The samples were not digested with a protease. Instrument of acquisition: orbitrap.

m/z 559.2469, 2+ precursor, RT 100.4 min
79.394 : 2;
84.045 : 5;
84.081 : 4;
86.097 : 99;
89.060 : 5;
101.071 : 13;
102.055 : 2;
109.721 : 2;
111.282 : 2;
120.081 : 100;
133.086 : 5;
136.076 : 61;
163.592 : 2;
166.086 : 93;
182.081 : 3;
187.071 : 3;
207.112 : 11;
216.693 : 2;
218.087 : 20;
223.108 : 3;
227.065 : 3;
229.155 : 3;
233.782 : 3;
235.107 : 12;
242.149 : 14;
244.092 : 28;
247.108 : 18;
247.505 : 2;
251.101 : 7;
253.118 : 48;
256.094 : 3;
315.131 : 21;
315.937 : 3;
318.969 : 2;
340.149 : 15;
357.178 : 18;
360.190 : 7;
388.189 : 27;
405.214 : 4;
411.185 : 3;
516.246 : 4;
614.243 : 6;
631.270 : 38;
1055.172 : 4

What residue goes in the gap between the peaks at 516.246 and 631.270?
Subtraction gives 115.024, which matches the residue mass of aspartate (D) (115.027).

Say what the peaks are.
y1 +F = 166.086 | y2 +S = 253.118 | b3 +[-17.0265]-QYL = 388.189 | b4 +Q = 516.246 | b5 +D = 631.270 | y2-H2O = 235.107 | b5-NH3 = 614.243 | a1 = 84.045 | a2 = 247.108 | a3 = 360.190 | DA internal = 187.071 | YS-CO internal = 223.108 | LQ internal = 242.149 | QD internal = 244.092 | YS internal = 251.101 | QDA internal = 315.131 | LQD internal = 357.178 | YLQ internal = 405.214 | imm. L/I = 86.097 | imm. Q = 101.071 | imm. F = 120.081 | imm. Y = 136.076

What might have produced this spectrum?
- [-17.0265]-QYLQDAYSF 98%